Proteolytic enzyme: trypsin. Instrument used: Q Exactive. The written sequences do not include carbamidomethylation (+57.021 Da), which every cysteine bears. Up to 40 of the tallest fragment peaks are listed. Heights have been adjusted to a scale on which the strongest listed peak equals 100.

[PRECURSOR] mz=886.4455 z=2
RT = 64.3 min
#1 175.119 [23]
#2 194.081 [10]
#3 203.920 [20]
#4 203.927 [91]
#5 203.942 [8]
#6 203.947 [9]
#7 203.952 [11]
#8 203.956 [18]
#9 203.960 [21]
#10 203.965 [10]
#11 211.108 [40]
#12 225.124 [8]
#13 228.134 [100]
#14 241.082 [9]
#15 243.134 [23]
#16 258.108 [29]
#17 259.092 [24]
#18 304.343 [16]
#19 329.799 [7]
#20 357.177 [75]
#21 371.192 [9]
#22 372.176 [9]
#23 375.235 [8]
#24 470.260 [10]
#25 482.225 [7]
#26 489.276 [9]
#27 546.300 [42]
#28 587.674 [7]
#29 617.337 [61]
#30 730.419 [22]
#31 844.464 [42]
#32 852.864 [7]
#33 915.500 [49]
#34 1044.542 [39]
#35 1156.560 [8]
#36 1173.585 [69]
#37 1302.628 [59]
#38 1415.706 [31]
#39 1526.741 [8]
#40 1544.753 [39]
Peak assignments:
175.119  y1+
375.235  y3+
489.276  y4+
546.300  y5+
617.337  y6+
730.419  y7+
844.464  y8+
915.500  y9+
1044.542  y10+
1173.585  y11+
1302.628  y12+
1415.706  y13+
1544.753  y14+
228.134  b2+
357.177  b3+
470.260  b4+
1156.560  y11-NH3+
1526.741  y14-H2O+
211.108  b2-NH3+
225.124  internal-EL-H2O
241.082  internal-EE-H2O
243.134  internal-EL
258.108  internal-QE
259.092  internal-EE
371.192  internal-QEL
372.176  internal-ELE
Candidates, best first:
* VQELEEEANLAGNSLR (prob. 99%)
Modifications: none; Formula: C73H122N22O29; Explained intensity: 78%; Bond coverage: 13 of 15; Neutral mass: 1770.876 Da